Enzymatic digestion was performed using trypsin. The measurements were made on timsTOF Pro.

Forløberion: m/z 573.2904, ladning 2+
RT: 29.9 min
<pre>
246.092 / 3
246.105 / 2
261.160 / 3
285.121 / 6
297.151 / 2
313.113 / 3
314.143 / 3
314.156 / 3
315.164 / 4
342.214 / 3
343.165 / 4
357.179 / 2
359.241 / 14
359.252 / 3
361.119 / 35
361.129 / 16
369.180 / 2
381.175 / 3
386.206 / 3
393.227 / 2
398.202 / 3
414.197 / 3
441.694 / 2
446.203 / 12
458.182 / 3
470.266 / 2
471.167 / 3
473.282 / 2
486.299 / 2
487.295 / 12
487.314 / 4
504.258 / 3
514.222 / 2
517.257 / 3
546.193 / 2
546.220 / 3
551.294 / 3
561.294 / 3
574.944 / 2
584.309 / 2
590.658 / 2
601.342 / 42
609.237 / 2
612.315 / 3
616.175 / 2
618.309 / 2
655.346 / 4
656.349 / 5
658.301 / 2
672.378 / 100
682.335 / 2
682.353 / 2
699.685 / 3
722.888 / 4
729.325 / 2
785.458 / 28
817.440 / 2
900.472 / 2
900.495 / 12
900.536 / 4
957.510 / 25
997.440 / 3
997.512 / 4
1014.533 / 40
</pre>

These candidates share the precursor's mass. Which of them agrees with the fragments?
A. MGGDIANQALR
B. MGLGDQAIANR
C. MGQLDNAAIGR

A.

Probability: 0.99
Assignments:
359.241,y3+
487.295,y4+
601.342,y5+
672.378,y6+
785.458,y7+
393.227,y7++
900.495,y8+
957.510,y9+
1014.533,y10+
246.092,b3+
361.119,b4+
342.214,y3-NH3+
470.266,y4-NH3+
584.309,y5-NH3+
655.346,y6-NH3+
997.512,y10-NH3+
357.179,internal GDIA
414.197,internal DIAN